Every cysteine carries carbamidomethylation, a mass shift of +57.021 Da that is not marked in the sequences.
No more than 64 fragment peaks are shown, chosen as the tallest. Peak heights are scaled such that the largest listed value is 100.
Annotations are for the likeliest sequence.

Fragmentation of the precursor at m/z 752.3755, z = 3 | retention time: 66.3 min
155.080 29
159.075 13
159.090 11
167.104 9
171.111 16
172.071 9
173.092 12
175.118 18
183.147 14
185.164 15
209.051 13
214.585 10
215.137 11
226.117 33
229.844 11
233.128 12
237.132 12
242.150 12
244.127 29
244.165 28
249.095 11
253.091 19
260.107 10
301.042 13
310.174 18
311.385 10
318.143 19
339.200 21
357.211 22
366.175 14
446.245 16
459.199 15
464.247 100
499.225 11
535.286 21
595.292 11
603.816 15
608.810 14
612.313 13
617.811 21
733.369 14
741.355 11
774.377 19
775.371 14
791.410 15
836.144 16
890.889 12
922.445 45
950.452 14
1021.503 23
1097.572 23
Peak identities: [(310.174, "y2"), (464.247, "y4"), (535.286, "y5"), (791.410, "y7"), (922.445, "y8"), (1021.503, "y9"), (774.377, "y13^2"), (244.127, "b2"), (357.211, "b3"), (1097.572, "b9"), (617.811, "b10^2"), (226.117, "b2-18"), (339.200, "b3-18"), (608.810, "b10-18^2"), (155.080, "PG internal"), (237.132, "HV internal"), (253.091, "HD internal"), (260.107, "MQ internal"), (318.143, "PGY internal"), (366.175, "IHD internal"), (459.199, "MQQA internal"), (499.225, "HDVF internal")]
First choice: DKIHDVFLEHVMQQAPGYK 0.99
PTMs: none
Elemental formula: C102H155N27O29S
Precursor mass error: -7.0 ppm
Backbone bonds with an ion: 10 of 18
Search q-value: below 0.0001

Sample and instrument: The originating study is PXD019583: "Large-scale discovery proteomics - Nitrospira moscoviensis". Species: Nitrospira moscoviensis. Sample details: run type: fraction series; strain: M-1; genome: NZ_CP011801.1; material: cells; medium: NOB mineral salts medium with nitrite; setting: membrane bioreactor, steady state; extract: soluble protein fraction, high pH reversed-phase fractionated; fraction: high pH fraction 6. Digestion was done with trypsin. Tandem mass spectra were obtained on Q Exactive.